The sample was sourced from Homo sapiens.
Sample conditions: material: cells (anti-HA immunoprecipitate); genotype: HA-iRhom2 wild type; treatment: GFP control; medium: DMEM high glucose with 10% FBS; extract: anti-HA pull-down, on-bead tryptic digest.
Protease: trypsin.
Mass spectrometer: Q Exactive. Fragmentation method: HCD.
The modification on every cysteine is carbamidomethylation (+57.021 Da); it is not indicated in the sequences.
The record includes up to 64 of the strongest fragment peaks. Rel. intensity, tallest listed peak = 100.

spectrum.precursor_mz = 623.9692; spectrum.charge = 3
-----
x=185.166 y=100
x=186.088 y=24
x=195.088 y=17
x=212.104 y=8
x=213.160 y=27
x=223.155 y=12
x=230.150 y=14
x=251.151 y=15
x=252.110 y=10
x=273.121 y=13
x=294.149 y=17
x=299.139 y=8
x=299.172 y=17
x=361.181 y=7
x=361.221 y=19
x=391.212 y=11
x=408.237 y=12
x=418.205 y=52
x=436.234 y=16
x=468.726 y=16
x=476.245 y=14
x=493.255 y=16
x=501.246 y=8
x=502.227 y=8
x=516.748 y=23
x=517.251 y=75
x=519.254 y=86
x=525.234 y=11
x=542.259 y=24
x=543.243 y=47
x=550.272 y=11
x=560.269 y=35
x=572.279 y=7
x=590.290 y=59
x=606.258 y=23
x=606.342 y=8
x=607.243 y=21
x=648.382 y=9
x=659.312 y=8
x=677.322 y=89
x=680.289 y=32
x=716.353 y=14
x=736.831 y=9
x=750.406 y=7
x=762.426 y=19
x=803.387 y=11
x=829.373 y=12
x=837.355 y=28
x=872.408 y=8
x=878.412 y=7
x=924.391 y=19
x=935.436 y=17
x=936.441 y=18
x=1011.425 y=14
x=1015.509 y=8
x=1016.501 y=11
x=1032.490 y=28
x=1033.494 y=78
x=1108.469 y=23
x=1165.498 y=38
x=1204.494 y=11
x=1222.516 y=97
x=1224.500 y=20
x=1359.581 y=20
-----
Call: VLGQLHGGPSSCSATGADR (99%)
Modifications: only the fixed ones | Elemental formula: C75H124N26O28S | Precursor error: +3.1 ppm | Share of listed intensity explained: 59% | Cleavages seen: 14 of 18 | Observed mass: 1868.886 Da | Order not fixed by the main ion series: V1-L2, G3-Q4, A17-R19
Matched peaks: 185.166 = a2, 186.088 = GQ internal, 195.088 = HG internal, 212.104 = GGP internal, 213.160 = b2, 223.155 = LH-CO internal, 251.151 = LH internal, 252.110 = HGG internal, 273.121 = y2-NH3, 299.172 = LGQ internal, 361.181 = y3, 418.205 = y4, 436.234 = GQLH internal, 501.246 = y5-H2O, 502.227 = y5-NH3, 519.254 = y5, 572.279 = y6-H2O, 590.290 = y6, 648.382 = b6, 659.312 = y7-H2O, 677.322 = y7, 680.289 = y14^2+, 736.831 = y15^2+, 762.426 = b8, 829.373 = y17^2+, 837.355 = y8, 924.391 = y9, 1011.425 = y10, 1108.469 = y11, 1165.498 = y12, 1204.494 = y13-H2O, 1222.516 = y13, 1359.581 = y14